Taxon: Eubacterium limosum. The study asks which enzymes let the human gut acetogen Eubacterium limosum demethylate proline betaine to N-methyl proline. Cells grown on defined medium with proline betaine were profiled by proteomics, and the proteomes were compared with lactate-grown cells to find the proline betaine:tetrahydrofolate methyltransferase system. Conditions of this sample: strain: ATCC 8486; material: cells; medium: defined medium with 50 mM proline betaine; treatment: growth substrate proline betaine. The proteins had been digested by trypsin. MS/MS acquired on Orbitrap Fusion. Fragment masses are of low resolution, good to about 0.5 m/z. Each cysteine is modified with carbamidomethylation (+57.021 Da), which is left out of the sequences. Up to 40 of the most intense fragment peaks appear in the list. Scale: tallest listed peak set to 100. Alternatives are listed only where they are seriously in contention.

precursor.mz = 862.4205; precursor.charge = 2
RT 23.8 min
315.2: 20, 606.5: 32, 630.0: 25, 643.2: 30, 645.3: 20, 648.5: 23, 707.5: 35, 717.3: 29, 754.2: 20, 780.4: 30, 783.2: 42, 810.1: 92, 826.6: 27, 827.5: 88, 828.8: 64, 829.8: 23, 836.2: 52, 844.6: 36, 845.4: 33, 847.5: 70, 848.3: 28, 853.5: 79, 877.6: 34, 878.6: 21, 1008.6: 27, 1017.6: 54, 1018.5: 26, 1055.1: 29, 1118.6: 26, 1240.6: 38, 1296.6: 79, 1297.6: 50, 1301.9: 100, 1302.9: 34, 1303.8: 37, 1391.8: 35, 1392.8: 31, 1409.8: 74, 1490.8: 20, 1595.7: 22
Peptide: KADIGCAMGITGTDVSK
Chance of being right: 0.99
Modifications: only the fixed ones
Theoretical neutral mass: 1722.8281 Da
Precursor error: -0.9 ppm
Intensity explained: 51%
Backbone bonds with an ion: 10 of 16
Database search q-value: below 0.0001
Annotation:
b3+	315.2
y6+	606.5
b13-H2O++	630.0
b6+	645.3
y7+	707.5
y15-H2O++	754.2
b8+	847.5
b8+ isotope	848.3
precursor-H2O++	853.5
y9+	877.6
y9+ isotope	878.6
y10+	1008.6
b10+	1017.6
b10+ isotope	1018.5
b11+	1118.6
y13+	1296.6
y13+ isotope	1297.6
b14+	1391.8
b14+ isotope	1392.8
y14+	1409.8
b15+	1490.8
y16+	1595.7